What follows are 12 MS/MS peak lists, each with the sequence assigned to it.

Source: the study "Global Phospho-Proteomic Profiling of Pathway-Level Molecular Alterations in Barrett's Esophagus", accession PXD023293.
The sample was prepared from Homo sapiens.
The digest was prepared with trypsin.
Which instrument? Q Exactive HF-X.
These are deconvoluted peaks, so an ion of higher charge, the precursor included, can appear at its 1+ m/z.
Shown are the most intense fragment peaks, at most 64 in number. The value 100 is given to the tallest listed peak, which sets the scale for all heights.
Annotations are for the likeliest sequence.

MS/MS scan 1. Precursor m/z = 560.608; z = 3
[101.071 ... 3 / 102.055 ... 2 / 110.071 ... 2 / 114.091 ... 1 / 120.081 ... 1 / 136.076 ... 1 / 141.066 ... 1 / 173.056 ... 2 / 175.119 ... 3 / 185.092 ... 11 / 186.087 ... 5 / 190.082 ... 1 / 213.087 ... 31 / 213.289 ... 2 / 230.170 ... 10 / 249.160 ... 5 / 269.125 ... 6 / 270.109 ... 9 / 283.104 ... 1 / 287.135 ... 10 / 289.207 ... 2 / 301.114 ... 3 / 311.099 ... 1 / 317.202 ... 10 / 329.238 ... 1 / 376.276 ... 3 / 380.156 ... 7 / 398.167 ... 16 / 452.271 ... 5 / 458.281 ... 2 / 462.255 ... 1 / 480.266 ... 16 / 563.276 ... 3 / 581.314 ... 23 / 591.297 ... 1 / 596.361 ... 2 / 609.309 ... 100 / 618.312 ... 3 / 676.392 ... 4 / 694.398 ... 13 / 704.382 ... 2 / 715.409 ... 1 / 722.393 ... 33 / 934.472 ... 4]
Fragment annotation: 175.12 y1 +R | 563.28 y4 +AWM | 329.24 b1 +(tmt)-V | 458.28 b2 +E | 618.31 b3 +C(cam) | 102.06 immonium E | 230.17 whole tag
Best candidate: (tmt)-VEC(cam)VGDDIAWMR [90%]
Chemical formula: C69[13C]4H115N18[15N]O22S2; Observed mass: 1678.802 Da; Stretches of unproven order: V4-I8, A9-M11

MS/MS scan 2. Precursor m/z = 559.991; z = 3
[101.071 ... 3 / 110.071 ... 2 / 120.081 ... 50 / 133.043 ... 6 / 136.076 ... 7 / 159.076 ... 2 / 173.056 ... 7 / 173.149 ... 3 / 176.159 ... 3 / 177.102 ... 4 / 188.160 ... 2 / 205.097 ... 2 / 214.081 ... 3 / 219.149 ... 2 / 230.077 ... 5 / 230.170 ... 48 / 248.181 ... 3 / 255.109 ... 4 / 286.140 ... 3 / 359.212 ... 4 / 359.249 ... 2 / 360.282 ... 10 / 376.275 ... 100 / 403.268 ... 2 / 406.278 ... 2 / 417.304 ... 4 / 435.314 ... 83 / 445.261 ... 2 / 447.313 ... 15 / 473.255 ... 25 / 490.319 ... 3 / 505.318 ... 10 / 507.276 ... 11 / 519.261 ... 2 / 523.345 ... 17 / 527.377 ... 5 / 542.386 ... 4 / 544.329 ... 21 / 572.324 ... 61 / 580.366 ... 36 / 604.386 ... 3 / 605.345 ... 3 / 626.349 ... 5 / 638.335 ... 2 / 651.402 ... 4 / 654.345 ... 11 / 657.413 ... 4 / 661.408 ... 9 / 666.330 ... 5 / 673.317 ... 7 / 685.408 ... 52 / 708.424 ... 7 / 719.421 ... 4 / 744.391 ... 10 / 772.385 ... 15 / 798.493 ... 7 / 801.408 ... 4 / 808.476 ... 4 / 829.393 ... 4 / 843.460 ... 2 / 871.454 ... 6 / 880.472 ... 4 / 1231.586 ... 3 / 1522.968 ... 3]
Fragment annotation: 376.28 y1 +K(tmt) | 523.35 y2 +F | 580.37 y3 +G | 651.40 y4 +A | 708.42 y5 +G | 880.47 y7 +GD | 359.21 b1 +(tmt)-E | 473.26 b2 +N | 572.32 b3 +V | 685.41 b4 +L | 798.49 b5 +I | 359.25 y1-NH3 | 445.26 a2 | 544.33 a3 | 657.41 a4 | 173.06 int GD | 177.10 int GF-CO | 205.10 int GF | 230.08 int GDG | 286.14 int IGD | 120.08 immonium F | 230.17 whole tag
Best candidate: (tmt)-ENVLIGDGAGFK(tmt) [99%]
Chemical formula: C70[13C]8H126N16[15N]2O22; Observed mass: 1676.951 Da; Stretches of unproven order: G6-D7

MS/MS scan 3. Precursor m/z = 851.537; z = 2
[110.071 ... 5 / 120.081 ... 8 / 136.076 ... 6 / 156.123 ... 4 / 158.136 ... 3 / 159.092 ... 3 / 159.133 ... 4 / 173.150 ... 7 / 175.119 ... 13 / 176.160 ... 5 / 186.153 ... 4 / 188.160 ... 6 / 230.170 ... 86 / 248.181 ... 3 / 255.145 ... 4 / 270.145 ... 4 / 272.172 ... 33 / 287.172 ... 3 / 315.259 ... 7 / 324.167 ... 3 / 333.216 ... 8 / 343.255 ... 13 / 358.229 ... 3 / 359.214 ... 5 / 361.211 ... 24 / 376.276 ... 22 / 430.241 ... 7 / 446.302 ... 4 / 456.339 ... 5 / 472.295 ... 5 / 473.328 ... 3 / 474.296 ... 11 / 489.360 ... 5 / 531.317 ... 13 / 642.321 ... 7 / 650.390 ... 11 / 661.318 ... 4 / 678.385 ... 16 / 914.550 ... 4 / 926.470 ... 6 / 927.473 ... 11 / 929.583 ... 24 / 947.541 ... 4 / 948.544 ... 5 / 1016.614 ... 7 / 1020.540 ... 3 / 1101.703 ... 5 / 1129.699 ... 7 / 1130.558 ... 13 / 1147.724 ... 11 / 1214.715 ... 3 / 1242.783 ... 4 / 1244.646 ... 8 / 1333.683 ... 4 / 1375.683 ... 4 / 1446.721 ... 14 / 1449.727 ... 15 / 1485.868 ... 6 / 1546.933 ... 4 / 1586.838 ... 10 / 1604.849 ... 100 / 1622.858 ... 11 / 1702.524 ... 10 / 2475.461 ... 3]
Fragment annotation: 376.28 y1 +K(tmt) | 489.36 y2 +I | 343.26 b1 +(tmt)-L | 456.34 b2 +I | 914.55 b6 | 315.26 a1 | 159.09 immonium W | 230.17 whole tag
Best candidate: (tmt)-LITTQQWLIK(tmt) [90%]
Chemical formula: C75[13C]8H138N16[15N]2O19; Observed mass: 1701.059 Da; Stretches of unproven order: T3-Q6, W7-L8

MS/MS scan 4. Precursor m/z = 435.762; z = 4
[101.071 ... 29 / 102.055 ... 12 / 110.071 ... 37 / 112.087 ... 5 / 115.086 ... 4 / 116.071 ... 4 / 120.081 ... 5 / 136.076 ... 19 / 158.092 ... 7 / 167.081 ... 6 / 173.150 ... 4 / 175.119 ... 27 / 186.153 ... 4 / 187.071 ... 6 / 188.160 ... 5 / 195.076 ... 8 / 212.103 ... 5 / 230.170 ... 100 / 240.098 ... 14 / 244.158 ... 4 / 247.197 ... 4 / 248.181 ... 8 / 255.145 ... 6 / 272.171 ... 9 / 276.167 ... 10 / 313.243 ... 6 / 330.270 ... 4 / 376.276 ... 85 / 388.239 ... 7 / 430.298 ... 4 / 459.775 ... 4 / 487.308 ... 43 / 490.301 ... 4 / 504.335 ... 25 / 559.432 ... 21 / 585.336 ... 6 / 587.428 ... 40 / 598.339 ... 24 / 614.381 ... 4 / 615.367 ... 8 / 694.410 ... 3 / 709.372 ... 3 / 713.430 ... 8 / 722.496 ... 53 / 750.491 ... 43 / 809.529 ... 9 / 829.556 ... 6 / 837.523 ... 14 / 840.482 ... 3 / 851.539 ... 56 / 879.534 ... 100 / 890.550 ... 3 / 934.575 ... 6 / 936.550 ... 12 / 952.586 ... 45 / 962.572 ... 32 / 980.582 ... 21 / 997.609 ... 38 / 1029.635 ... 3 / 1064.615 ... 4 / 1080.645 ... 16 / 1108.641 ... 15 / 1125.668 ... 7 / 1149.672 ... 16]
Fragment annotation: 376.28 y1 +K(tmt) | 504.34 y2 +Q | 587.43 b1 +(tmt)-K(tmt) | 750.49 b2 +Y | 879.53 b3 +E | 980.58 b4 +T | 1108.64 b5 +Q | 487.31 y2-NH3 | 244.16 y2-NH3 2+ | 614.38 y3-H2O | 615.37 y3-NH3 | 962.57 b4-H2O | 559.43 a1 | 722.50 a2 | 851.54 a3 | 952.59 a4 | 1080.65 a5 | 101.07 immonium Q | 102.06 immonium E | 136.08 immonium Y | 230.17 whole tag
Best candidate: (tmt)-K(tmt)YETQQQK(tmt) [99%]
Chemical formula: C69[13C]12H133N16[15N]3O22; Observed mass: 1739.019 Da; Stretches of unproven order: none

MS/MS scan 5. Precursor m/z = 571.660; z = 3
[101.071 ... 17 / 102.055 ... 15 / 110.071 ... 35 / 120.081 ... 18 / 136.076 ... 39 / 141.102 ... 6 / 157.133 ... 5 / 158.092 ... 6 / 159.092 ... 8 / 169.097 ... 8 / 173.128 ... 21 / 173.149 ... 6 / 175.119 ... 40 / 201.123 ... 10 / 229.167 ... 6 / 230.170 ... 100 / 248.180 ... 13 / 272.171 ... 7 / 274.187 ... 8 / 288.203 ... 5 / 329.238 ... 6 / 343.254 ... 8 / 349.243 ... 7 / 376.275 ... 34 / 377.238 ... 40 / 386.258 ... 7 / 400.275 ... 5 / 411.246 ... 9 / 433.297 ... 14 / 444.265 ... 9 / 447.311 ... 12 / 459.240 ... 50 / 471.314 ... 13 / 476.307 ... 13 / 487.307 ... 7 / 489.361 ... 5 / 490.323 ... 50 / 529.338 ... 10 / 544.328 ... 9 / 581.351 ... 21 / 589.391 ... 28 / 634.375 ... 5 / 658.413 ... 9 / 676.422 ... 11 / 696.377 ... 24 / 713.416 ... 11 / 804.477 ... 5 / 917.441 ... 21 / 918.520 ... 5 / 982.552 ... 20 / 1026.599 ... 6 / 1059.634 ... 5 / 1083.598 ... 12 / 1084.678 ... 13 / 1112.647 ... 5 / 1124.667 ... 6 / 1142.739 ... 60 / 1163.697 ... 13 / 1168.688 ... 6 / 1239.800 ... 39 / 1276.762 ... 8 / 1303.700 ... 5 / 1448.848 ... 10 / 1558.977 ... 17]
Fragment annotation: 175.12 y1 +R | 274.19 y2 +V | 411.25 y3 +H | 581.35 y5 +GL | 696.38 y6 +D | 377.24 b1 +(tmt)-F | 490.32 b2 +L | 589.39 b3 +V | 676.42 b4 +S | 804.48 b5 +Q | 918.52 b6 +N | 158.09 y1-NH3 | 658.41 b4-H2O | 349.24 a1 | 101.07 immonium Q | 110.07 immonium H | 120.08 immonium F | 230.17 whole tag
Best candidate: (tmt)-FLVSQNVDGLHVR [99%]
Chemical formula: C74[13C]4H126N21[15N]O21; Observed mass: 1711.958 Da; Stretches of unproven order: G9-L10

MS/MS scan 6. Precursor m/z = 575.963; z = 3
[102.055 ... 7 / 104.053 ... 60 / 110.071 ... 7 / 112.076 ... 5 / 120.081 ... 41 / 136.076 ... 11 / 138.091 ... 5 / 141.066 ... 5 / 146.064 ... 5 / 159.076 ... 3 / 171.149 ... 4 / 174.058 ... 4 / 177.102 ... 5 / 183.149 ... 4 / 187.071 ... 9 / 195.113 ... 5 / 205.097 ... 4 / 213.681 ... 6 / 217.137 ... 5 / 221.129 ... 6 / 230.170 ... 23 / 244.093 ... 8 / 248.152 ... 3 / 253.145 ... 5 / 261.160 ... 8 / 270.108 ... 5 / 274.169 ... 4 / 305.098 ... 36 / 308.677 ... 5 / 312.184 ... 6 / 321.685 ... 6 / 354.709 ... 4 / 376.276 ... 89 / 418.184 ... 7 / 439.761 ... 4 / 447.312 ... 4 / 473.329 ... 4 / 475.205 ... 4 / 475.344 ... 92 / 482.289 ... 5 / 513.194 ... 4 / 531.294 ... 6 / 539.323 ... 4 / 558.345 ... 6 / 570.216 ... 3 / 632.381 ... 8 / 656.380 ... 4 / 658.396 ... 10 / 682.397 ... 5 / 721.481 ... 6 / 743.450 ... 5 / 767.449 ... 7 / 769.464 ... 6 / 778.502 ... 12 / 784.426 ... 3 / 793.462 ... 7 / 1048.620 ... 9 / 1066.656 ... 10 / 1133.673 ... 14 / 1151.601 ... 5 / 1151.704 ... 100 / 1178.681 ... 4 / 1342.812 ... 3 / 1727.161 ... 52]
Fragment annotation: 376.28 y1 +K(tmt) | 475.34 y2 +V | 721.48 y4 +FV | 778.50 y5 +G | 174.06 b1 +(ac)-M | 305.10 b2 +M | 418.18 b3 +L | 475.21 b4 +G | 146.06 a1 | 141.07 int GT-H2O | 159.08 int GT | 177.10 int GF-CO | 187.07 int EG | 205.10 int GF | 244.09 int EGG | 102.06 immonium E | 104.05 immonium M | 120.08 immonium F | 230.17 whole tag
Best candidate: (ac)-MMLGTEGGEGFVVK(tmt) [99%]
Chemical formula: C73[13C]4H125N16[15N]O23S2; Observed mass: 1724.867 Da; Stretches of unproven order: T5-E9, F11-V12

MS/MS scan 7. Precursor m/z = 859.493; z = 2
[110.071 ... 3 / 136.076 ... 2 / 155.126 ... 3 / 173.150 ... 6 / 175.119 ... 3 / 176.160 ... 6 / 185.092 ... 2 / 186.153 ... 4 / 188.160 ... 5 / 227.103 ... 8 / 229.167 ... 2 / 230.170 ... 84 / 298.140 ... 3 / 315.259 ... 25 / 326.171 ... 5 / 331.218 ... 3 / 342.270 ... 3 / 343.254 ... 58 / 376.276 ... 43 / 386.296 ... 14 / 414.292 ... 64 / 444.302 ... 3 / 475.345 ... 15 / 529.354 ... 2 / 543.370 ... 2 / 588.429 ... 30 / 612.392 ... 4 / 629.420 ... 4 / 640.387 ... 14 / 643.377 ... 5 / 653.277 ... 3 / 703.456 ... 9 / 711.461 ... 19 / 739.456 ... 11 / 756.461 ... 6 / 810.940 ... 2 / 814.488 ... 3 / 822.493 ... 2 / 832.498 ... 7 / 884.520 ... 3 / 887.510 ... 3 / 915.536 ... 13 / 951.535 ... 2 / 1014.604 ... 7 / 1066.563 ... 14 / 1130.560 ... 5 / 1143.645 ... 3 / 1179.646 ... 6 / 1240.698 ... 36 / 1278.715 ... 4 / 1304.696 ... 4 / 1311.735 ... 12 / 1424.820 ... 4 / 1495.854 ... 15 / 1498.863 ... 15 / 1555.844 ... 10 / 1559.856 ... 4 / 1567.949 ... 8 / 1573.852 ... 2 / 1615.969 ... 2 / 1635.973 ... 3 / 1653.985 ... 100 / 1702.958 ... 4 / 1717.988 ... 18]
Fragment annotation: 376.28 y1 +K(tmt) | 475.35 y2 +V | 588.43 y3 +L | 703.46 y4 +D | 832.50 y5 +E | 1304.70 y9 | 343.25 b1 +(tmt)-L | 414.29 b2 +A | 640.39 b4 +PE | 739.46 b5 +V | 1130.56 b8 +M(ox)ED | 814.49 y5-H2O | 915.54 y6-CH4SO | 1014.60 y7-CH4SO | 1143.65 y8-CH4SO | 1240.70 y9-CH4SO | 1311.74 y10-CH4SO | 822.49 b6-CH4SO | 951.54 b7-CH4SO | 1066.56 b8-CH4SO | 1179.65 b9-CH4SO | 1278.72 b10-CH4SO | 315.26 a1 | 386.30 a2 | 612.39 a4 | 711.46 a5 | 1717.99 p | 298.14 int APE | 326.17 int PEV | 230.17 whole tag
Best candidate: (tmt)-LAPEVM(ox)EDLVK(tmt) [99%]
Chemical formula: C71[13C]8H134N14[15N]2O23S; Observed mass: 1716.971 Da; Stretches of unproven order: P3-E4

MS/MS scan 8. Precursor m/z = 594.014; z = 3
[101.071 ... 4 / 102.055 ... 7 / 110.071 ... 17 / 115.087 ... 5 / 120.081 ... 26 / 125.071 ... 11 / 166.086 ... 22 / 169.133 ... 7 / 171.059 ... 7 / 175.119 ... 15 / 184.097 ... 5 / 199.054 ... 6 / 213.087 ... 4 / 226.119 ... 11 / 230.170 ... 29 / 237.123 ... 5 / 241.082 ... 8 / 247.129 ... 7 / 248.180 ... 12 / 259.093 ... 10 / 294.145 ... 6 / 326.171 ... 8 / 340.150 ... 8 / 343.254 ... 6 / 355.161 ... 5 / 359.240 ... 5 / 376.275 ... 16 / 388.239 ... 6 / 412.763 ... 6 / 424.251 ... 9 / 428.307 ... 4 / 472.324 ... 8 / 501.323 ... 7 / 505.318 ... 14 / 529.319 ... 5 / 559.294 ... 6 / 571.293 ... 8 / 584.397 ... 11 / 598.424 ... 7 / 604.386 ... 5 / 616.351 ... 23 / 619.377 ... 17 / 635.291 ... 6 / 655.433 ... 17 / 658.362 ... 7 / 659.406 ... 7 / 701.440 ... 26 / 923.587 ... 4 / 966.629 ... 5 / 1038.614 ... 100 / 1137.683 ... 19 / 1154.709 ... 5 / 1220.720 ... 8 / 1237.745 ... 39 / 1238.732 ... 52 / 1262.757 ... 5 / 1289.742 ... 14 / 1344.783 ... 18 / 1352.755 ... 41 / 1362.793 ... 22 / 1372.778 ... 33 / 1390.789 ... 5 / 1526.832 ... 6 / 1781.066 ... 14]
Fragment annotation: 175.12 y1 +R | 559.29 y5 | 658.36 y6 +V | 428.31 b2 +(tmt)-VV | 584.40 b4 +VG | 655.43 b5 +A | 101.07 immonium Q | 102.06 immonium E | 230.17 whole tag
Best candidate: (tmt)-VVVGAPQEIVAANQR [90%]
Chemical formula: C75[13C]4H135N22[15N]O23; Observed mass: 1779.020 Da; Stretches of unproven order: V1-V2, V3-G4, P6-I9, A11-Q14

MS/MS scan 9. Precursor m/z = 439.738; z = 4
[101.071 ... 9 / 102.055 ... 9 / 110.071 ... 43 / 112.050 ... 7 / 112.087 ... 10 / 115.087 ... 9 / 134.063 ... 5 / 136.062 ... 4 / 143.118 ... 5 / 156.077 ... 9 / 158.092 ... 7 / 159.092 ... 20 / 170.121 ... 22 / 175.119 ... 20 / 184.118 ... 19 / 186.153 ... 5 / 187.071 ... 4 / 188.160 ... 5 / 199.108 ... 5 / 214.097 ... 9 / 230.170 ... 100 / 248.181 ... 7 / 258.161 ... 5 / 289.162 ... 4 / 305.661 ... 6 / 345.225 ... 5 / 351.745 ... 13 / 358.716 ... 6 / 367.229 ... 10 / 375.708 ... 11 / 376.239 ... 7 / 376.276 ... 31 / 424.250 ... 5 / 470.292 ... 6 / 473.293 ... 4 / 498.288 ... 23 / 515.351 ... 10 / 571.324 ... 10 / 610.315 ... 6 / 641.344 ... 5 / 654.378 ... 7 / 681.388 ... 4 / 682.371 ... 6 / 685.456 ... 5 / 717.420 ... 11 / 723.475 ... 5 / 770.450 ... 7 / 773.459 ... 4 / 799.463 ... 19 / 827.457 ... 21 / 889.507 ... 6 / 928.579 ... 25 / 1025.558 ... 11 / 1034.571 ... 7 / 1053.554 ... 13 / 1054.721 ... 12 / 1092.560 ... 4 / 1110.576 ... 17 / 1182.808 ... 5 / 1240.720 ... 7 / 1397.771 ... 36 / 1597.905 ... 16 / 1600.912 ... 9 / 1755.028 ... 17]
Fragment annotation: 175.12 y1 +R | 289.16 y2 +N | 889.51 y5 +NK(tmt)E | 367.23 b1 +(tmt)-H | 184.12 b1 2+ | 424.25 b2 +G | 610.32 b4 +EG | 305.66 b4 2+ | 158.09 y1-NH3 | 102.06 immonium E | 110.07 immonium H | 112.09 immonium R-NH3 | 159.09 immonium W | 230.17 whole tag
Best candidate: (tmt)-HGEGAWNK(tmt)ENR [99%]
Chemical formula: C70[13C]8H120N22[15N]2O22; Observed mass: 1754.923 Da; Stretches of unproven order: E3-G4, A5-W6, N7-E9

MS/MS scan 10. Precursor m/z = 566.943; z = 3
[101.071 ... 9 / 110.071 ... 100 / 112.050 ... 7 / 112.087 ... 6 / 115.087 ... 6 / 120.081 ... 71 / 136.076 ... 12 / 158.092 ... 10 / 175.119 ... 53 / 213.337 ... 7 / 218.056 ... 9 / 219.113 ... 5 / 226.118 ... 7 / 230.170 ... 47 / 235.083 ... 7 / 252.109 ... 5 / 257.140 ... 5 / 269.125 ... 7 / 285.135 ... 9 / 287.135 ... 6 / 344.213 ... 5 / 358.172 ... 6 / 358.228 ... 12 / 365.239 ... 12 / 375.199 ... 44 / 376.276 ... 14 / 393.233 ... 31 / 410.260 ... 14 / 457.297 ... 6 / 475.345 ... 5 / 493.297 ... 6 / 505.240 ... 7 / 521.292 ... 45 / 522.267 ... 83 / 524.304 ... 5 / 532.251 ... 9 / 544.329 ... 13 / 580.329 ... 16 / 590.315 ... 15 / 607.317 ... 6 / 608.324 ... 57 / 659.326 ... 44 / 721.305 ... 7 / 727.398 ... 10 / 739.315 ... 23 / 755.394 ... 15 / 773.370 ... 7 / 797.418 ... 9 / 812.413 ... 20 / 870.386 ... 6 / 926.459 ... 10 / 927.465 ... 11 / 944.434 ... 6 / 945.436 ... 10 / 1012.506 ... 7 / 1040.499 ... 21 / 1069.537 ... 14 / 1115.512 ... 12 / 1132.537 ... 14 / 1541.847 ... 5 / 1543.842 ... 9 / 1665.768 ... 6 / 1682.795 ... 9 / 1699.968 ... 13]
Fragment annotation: 175.12 y1 +R | 375.20 y3 +AE | 522.27 y4 +F | 659.33 y5 +H | 773.37 y6 +N | 944.43 y8 +GN | 393.23 b1 +(tmt)-Y | 521.29 b2 +Q | 608.32 b3 +S | 755.39 b4 +F | 812.41 b5 +G | 926.46 b6 +N | 1040.50 b7 +N | 158.09 y1-NH3 | 287.14 y2-NH3 | 358.17 y3-NH3 | 505.24 y4-NH3 | 870.39 y7-NH3 | 590.32 b3-H2O | 365.24 a1 | 493.30 a2 | 580.33 a3 | 727.40 a4 | 1012.51 a7 | 219.11 int FA | 252.11 int NH | 257.14 int HF-CO | 285.14 int HF | 101.07 immonium Q | 110.07 immonium H | 112.09 immonium R-NH3 | 120.08 immonium F | 136.08 immonium Y | 230.17 whole tag | 927.47 b6 iso1
Best candidate: (tmt)-YQSFGNNHFAER [99%]
Chemical formula: C73[13C]4H108N21[15N]O22; Observed mass: 1697.807 Da; Stretches of unproven order: A10-E11

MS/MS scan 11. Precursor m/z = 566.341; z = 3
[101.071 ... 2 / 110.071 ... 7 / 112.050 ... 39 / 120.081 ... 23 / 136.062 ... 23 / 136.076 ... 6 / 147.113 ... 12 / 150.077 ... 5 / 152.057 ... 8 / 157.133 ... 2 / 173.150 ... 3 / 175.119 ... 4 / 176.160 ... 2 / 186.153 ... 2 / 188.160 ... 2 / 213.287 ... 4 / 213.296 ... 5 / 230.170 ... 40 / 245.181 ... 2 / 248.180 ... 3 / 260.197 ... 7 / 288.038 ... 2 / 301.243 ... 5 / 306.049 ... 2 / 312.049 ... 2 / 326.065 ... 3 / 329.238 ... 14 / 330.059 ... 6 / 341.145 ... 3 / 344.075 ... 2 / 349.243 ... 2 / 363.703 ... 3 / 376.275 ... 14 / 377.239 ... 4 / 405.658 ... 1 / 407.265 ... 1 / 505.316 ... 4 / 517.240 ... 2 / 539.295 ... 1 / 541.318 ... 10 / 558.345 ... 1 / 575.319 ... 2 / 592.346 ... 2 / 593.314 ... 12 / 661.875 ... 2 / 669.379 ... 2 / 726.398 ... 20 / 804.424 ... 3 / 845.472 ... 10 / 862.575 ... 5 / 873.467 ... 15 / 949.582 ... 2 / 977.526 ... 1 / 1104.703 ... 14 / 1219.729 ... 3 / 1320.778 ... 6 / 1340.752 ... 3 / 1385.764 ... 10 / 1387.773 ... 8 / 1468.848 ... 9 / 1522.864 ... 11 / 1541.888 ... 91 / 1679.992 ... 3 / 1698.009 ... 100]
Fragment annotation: 376.28 y1 +K(tmt) | 505.32 y2 +E | 862.58 y3 +K(tmt) | 1104.70 y5 +LE | 1219.73 y6 +D | 1320.78 y7 +T | 377.24 b1 +(tmt)-F | 593.31 b3 +TD | 349.24 a1 | 120.08 immonium F | 230.17 whole tag
Best candidate: (tmt)-FTDLEK(tmt)EK(tmt) [90%]
Chemical formula: C69[13C]12H132N13[15N]3O22; Observed mass: 1696.001 Da; Stretches of unproven order: L4-E5

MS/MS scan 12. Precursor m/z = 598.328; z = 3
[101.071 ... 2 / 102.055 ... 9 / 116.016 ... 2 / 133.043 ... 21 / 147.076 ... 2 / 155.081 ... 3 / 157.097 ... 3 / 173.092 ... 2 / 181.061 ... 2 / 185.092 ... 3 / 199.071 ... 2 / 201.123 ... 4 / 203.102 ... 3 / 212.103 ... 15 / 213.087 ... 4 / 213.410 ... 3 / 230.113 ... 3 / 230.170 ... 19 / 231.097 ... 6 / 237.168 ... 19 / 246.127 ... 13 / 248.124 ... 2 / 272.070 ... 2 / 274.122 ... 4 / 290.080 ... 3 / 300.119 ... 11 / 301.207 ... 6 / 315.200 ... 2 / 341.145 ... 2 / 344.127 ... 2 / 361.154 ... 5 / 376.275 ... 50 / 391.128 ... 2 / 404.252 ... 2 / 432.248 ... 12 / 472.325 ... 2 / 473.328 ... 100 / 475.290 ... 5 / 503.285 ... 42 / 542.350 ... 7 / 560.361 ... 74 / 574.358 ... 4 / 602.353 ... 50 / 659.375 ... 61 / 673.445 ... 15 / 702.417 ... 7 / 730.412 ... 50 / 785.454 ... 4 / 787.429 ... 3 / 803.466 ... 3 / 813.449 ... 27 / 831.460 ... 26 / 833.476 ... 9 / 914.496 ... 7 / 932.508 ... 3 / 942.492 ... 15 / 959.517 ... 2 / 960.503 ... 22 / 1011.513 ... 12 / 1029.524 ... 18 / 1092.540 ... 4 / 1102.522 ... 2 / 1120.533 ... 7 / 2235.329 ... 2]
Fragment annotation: 376.28 y1 +K(tmt) | 473.33 y2 +P | 237.17 y2 2+ | 560.36 y3 +S | 673.45 y4 +I | 833.48 y5 +C(cam) | 301.21 b1 +(tmt)-A | 432.25 b2 +M | 503.29 b3 +A | 602.35 b4 +V | 659.38 b5 +G | 730.41 b6 +A | 831.46 b7 +T | 960.50 b8 +E | 1120.53 b9 +C(cam) | 542.35 y3-H2O | 813.45 b7-H2O | 942.49 b8-H2O | 1102.52 b9-H2O | 404.25 a2 | 475.29 a3 | 574.36 a4 | 702.42 a6 | 803.47 a7 | 932.51 a8 | 1092.54 a9 | 155.08 int AT-H2O | 157.10 int VG | 173.09 int AT | 185.09 int SP | 201.12 int IS | 203.10 int TE-CO | 212.10 int GAT-H2O | 213.09 int TE-H2O | 230.11 int GAT | 231.10 int TE | 246.13 int C(cam)I-CO | 272.07 int EC(cam)-H2O | 274.12 int C(cam)I | 290.08 int EC(cam) | 361.15 int C(cam)IS | 391.13 int TEC(cam) | 102.06 immonium E | 133.04 immonium C(cam) | 230.17 whole tag
Best candidate: (tmt)-AMAVGATEC(cam)ISPK(tmt) [99%]
Chemical formula: C71[13C]8H135N17[15N]2O23S2; Observed mass: 1791.962 Da; Stretches of unproven order: none